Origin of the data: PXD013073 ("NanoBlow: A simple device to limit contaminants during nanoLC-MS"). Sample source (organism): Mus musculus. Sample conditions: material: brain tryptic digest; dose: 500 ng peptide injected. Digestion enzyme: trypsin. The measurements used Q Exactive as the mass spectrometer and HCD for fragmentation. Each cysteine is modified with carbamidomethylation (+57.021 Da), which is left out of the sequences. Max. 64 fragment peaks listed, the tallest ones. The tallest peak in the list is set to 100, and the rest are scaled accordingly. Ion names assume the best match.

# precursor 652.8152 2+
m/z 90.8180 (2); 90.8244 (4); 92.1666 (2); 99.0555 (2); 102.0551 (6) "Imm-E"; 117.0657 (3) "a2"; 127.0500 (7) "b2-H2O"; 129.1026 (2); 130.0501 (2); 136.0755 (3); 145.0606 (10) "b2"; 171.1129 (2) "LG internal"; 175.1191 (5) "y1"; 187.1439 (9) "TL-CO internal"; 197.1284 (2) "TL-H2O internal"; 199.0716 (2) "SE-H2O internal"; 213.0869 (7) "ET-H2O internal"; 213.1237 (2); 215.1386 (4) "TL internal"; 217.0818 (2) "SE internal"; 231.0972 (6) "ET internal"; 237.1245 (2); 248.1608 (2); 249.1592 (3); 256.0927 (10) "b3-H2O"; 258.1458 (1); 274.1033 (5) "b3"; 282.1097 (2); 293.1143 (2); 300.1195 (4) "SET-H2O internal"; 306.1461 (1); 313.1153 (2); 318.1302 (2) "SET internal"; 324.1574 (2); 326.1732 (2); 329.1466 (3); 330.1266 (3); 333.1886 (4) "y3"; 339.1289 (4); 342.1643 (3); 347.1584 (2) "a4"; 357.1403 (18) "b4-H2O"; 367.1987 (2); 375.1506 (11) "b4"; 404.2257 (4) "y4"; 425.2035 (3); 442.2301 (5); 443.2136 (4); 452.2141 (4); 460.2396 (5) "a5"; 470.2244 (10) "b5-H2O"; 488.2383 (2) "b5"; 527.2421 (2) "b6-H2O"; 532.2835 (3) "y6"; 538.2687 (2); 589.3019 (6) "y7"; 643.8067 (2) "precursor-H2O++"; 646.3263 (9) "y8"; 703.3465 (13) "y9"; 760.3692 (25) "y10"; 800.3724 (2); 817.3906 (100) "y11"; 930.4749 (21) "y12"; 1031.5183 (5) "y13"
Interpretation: GSETLGGGGGGAAGTR (very high)
Mods: none
Monoisotopic mass: 1303.6117 Da
Error: +3.2 ppm
Share of listed intensity explained: 83%
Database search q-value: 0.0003
Protein's organism: Mus musculus
Neutral mass: 1303.616 Da
Order taken from the database: G1-S2, G11-A12, G14-T15